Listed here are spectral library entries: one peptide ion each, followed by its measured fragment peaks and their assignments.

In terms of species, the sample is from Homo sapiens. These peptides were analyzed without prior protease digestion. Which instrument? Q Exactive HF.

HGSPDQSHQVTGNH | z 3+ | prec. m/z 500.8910
104.0533	99	?
110.0717	999	H immonium
113.1280	15	?
115.0872	17	?
129.1022	34	?
130.7698	13	?
154.0862	18	?
156.0769	293	y1
159.3091	16	?
160.0791	152	?
163.1720	14	?
167.0924	34	a2
195.0876	149	b2
205.1009	121	?
225.0984	16	internal SH
226.9648	17	?
233.0950	71	?
236.7086	15	?
266.1245	15	internal HQ
268.7585	15	?
282.1191	32	b3
302.5837	17	?
320.0728	18	?
341.1447	20	internal PDQ
409.6805	33	?
428.1891	38	y4
466.1792	236	?
473.7093	24	?
487.7078	82	b9^2
494.1986	27	b5
494.8934	20	?
527.2560	30	y5
537.2419	23	b10^2
610.7790	24	?
622.2579	32	b6
638.2879	31	y6-NH3
673.7966	23	?
691.2801	26	b7-H2O
709.2878	46	b7
715.4508	26	?
746.5372	22	?
754.2040	21	?
768.3007	229	?
869.3475	121	?
929.7097	25	?
1082.3583	25	?
1220.5293	25	?
1221.1915	28	?
1502.8518	35	?
How sure: 0.99

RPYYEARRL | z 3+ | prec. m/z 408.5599
86.0972	90	L/I immonium
102.0557	28	E immonium
110.0718	14	?
120.0811	14	?
129.1026	19	?
130.0500	10	?
132.1023	25	y1
136.0760	84	Y immonium
148.0606	20	?
157.1086	22	?
173.1288	10	?
175.1192	10	?
182.0814	13	?
200.1398	12	?
201.1237	22	?
208.9709	11	?
233.1649	19	?
254.1623	27	b2
297.6720	22	?
329.6538	11	?
338.6601	23	?
352.1936	13	?
395.7433	14	?
399.1991	11	?
402.2575	101	?
417.2257	50	b3
498.3161	37	y4-NH3
515.3416	294	y4
518.2393	51	?
525.7740	15	y8-NH3^2
530.2726	11	?
569.7951	17	?
570.2844	20	?
578.7993	55	?
580.2870	31	b4
586.2949	11	?
589.2763	20	?
590.3259	22	?
609.3456	15	?
627.3565	22	y5-NH3
657.3677	11	?
664.3096	12	?
676.3103	16	?
681.3369	42	a5
685.3613	27	?
692.3070	12	b5-NH3
709.3317	84	b5
726.3268	59	?
744.3373	128	?
762.3481	63	b6-H2O
780.3573	22	?
790.4214	13	y6-NH3
797.4715	34	?
936.4678	15	b7
954.4796	89	?
970.5109	25	y7
1051.5336	61	?
1067.5651	167	y8
1093.5568	50	?
1110.5803	559	?
1164.6187	124	?
1206.6389	158	?
1223.6647	999	precursor
How sure: 0.99

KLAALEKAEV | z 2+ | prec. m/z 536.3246
84.0449	85	E-H2O immonium
84.0814	730	K-NH3 immonium
86.0970	402	L/I immonium
89.0602	56	?
101.0712	45	?
102.0554	85	E immonium
104.0532	44	?
110.0715	126	?
118.0863	75	y1
120.0810	80	?
129.1023	999	?
133.0857	43	?
136.0759	106	?
155.1176	46	?
157.1333	25	?
166.0861	26	?
173.0919	56	?
183.1128	51	?
185.1285	18	?
187.1441	17	?
188.0701	47	?
195.1129	28	?
197.1644	95	?
199.1805	22	?
200.1028	17	?
201.0863	95	?
201.2078	93	?
209.1034	18	?
209.1398	45	?
215.1385	23	?
224.1755	28	b2-H2O
229.1182	129	y2-H2O
235.0391	19	?
235.1438	17	?
240.1343	81	?
242.1858	56	b2
243.1333	53	?
256.1652	76	internal LAA
260.1965	24	?
299.0616	21	?
329.1828	23	internal EKA
357.2130	24	?
385.2069	57	internal AALE
396.1053	46	?
440.1786	19	?
446.2597	86	y4
477.7816	25	b9^2
513.3032	62	?
566.3293	33	?
574.2727	18	?
575.3044	57	y5
584.3407	75	?
626.3871	30	b6
642.3482	20	?
643.4118	28	?
688.3867	59	y6
697.4238	38	?
713.3814	86	?
759.4258	23	y7
819.8232	21	?
826.4617	35	?
830.4581	68	y8
836.3501	38	?
943.5448	24	y9
How sure: 0.95

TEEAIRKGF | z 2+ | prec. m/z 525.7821
74.0607	126	a1
84.0450	111	E-H2O immonium
84.0813	105	K-NH3 immonium
86.0970	597	L/I immonium
101.0713	75	?
102.0552	94	E immonium
110.0716	89	?
115.0867	39	?
129.1023	178	?
136.0756	38	?
140.0705	77	?
147.0762	110	?
159.0763	30	?
159.0916	81	?
166.0862	45	y1
168.0654	68	?
173.1283	521	?
185.0916	66	?
199.1803	155	?
201.0867	16	internal EA
201.1231	77	?
202.1073	54	?
203.1023	541	a2
205.0971	18	y2-H2O
213.0869	55	b2-H2O
223.1074	33	y2
226.1184	18	?
227.1024	52	?
231.0973	348	b2
239.1539	97	?
241.0819	32	internal EE-H2O
244.1289	999	?
259.0926	16	internal EE
269.1606	62	?
351.2032	37	y3
360.1408	66	b3
373.1343	17	?
375.1331	37	?
392.7201	20	?
401.7309	51	y7-H2O^2
406.2191	16	b7-NH3^2
410.7368	50	y7^2
443.2439	46	b8^2
507.3048	98	y4
555.2133	17	?
598.3666	16	?
620.3875	157	y5
655.3855	29	?
673.3997	21	?
691.4246	391	y6
708.3419	35	?
732.3686	20	?
802.4555	134	y7-H2O
818.4012	16	?
820.4666	963	y7
823.3661	148	?
831.3821	22	?
832.3760	40	?
849.3926	102	?
913.4875	22	?
931.5012	223	y8-H2O
936.4494	18	?
949.5064	117	y8
1050.5624	260	precursor
How sure: 0.99